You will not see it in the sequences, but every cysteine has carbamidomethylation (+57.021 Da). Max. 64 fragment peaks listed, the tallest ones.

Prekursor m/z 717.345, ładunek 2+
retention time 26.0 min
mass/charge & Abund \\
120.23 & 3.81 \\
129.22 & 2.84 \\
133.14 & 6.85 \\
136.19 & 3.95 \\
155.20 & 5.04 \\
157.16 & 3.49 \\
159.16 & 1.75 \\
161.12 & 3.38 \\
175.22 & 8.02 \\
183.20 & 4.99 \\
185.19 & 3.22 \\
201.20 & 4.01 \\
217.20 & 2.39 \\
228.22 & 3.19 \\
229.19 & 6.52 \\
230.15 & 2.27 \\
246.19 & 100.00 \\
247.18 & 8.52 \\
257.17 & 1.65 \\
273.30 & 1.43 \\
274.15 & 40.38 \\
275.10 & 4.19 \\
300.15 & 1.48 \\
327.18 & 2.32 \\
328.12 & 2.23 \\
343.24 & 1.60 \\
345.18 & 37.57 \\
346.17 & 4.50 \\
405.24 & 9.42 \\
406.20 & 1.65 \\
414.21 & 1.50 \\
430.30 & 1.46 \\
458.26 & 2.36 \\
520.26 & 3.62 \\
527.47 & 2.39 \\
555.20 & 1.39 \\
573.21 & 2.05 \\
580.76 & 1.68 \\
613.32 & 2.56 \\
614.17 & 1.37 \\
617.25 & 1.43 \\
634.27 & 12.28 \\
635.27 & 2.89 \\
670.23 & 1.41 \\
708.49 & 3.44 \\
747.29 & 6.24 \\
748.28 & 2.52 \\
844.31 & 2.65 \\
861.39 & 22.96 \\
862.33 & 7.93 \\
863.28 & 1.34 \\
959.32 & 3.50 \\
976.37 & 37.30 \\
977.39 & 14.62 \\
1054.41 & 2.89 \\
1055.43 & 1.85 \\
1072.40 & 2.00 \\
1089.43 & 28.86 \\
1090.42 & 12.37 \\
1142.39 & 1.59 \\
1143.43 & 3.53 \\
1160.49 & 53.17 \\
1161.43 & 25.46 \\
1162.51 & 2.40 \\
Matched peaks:
| m/z | ion |
|---|---|
| 175.22 | y1 |
| 405.24 | y3 |
| 520.26 | y4 |
| 634.27 | y5 |
| 747.29 | y6 |
| 861.39 | y7 |
| 976.37 | y8 |
| 1089.43 | y9 |
| 345.18 | b3 |
| 458.26 | b4 |
| 573.21 | b5 |
| 157.16 | y1-H2O |
| 844.31 | y7-NH3 |
| 959.32 | y8-NH3 |
| 1072.40 | y9-NH3 |
| 327.18 | b3-H2O |
| 133.14 | a1 |
| 246.19 | a2 |
| 274.15 | y2 or b2 |
| 1160.49 | y10 or b10 |
| 708.49 | parent-H2O++ |
| 406.20 | y3 M+1 |
| 635.27 | y5 M+1 |
| 748.28 | y6 M+1 |
| 862.33 | y7 M+1 |
| 977.39 | y8 M+1 |
| 1090.42 | y9 M+1 |
Candidate sequences:
#1 CIALDNLNDMVR (confidence 0.99)
PTMs: only the fixed ones
Formula: C58H100N18O20S2
Calculated monoisotopic mass: 1432.6803 Da
Intensity explained: 77%
Backbone bonds with an ion: 8 of 11
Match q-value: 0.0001
Residues whose order the peaks leave open: C1-A3, M10-V11

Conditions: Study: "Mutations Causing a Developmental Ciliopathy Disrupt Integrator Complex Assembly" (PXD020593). Species listed for the study: Drosophila melanogaster and Homo sapiens. The study identifies INTS13 germline variants in families with an oral-facial-digital ciliopathy and tests how they affect Integrator complex assembly. These runs are affinity pull-downs from nuclear extracts of S2 cells expressing tagged wild-type INTS13, the two patient-derived INTS13 variants, or INTS15, compared with control pull-downs, to identify co-purifying Integrator subunits. Sample details: strain: S2. Digestion protease: trypsin. Mass spectrometer used: Orbitrap Fusion. Expect fragment mass errors of up to 0.5 m/z.